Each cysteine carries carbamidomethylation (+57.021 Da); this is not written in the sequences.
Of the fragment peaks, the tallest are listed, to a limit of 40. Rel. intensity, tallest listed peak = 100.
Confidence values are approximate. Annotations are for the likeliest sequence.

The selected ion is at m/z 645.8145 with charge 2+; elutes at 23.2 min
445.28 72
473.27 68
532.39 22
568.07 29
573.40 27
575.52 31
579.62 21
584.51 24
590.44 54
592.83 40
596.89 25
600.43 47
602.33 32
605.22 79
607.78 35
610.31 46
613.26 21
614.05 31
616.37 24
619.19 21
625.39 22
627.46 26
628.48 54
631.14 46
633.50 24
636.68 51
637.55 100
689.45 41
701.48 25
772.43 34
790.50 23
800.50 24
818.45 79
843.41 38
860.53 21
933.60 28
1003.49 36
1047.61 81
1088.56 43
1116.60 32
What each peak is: 590.44 (y5), 689.45 (y6), 818.45 (y7), 933.60 (y8), 1047.61 (y9), 473.27 (b4), 602.33 (b5), 701.48 (b6), 772.43 (b7), 843.41 (b8), 1003.49 (b9), 1116.60 (b10), 573.40 (y5-17), 800.50 (y7-18), 445.28 (a4), 636.68 (prec-18^2+)
Putative peptide: SRNDEVAACIR - almost certain, 99%
Elemental formula: C50H87N19O19S | Calculated monoisotopic mass: 1289.6146 Da | Precursor error: -0.1 ppm | Matched intensity: 46% | Bonds covered: 9 of 10 | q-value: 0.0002 | Measured neutral mass: 1289.614 Da

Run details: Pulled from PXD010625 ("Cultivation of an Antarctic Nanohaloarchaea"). Recorded for this sample: run type: fraction series; organism: Candidatus Nanohaloarchaeum antarcticus with Halorubrum lacusprofundi (enrichment co-culture); material: cells (whole cell protein extract); extract: SDS-PAGE gel slice, in-gel trypsin digest; fraction: gel slice 52-95 kDa. The digestion used trypsin. Instrument: Orbitrap Fusion Lumos. Fragment masses are of low resolution, good to about 0.5 m/z.